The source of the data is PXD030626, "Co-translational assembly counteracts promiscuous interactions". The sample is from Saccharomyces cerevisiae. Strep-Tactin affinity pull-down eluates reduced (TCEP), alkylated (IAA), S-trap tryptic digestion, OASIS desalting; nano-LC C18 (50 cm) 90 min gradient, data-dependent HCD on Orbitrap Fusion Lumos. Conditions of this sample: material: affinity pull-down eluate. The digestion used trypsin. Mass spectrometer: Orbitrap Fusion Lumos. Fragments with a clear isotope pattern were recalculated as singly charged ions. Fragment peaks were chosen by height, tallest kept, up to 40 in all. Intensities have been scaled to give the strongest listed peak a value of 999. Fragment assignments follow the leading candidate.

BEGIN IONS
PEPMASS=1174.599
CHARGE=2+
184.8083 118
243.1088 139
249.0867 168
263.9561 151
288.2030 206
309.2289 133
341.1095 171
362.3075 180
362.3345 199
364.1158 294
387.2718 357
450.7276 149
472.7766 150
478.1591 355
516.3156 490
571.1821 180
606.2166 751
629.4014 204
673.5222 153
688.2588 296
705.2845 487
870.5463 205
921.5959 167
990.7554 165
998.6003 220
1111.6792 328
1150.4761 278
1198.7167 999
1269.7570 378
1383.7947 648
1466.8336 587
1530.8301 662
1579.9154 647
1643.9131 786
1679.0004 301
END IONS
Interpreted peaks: y2 288.2030, y3 387.2718, y4 516.3156, y5 629.4014, y7 870.5463, y8 998.6003, y9 1111.6792, y10 1198.7167, y11 1269.7570, y12 1383.7947, y13 1530.8301, y14 1643.9131, b2 249.0867, b3 364.1158, b4 478.1591, b5 606.2166, b6 705.2845, b10 1150.4761, y13-CH4SO 1466.8336, y14-CH4SO 1579.9154, b6-NH3 688.2588, int(NQ) 243.1088
Top candidate: (fo)-GYDNQVIM(ox)NASLQQLIEVLR (prob. 0.80)